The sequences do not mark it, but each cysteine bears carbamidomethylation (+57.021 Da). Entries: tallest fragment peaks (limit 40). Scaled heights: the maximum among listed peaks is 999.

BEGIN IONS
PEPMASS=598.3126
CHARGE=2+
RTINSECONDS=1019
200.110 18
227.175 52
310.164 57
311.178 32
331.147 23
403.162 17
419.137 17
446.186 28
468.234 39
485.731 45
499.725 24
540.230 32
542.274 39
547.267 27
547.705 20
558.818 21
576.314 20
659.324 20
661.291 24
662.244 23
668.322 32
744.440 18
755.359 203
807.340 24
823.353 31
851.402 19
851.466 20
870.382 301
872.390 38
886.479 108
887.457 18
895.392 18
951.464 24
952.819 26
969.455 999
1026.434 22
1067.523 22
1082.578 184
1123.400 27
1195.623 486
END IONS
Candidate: IIVDSKDDYK
Conf.: 0.99
Also possible: none
Mods: none; Mass error: -2.1 ppm; Explained intensity: 67%; Bonds covered: 5 of 9; Precursor neutral mass: 1194.611 Da
Peak identities: 540.230 (y4) | 668.322 (y5 +K) | 755.359 (y6 +S) | 870.382 (y7 +D) | 969.455 (y8 +V) | 227.175 (b2 +II) | 1195.623 (parent) | 446.186 (internal DSKD)

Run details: This one is from Flavobacterium johnsoniae. The digestion used trypsin. For these measurements the instrument was timsTOF Pro.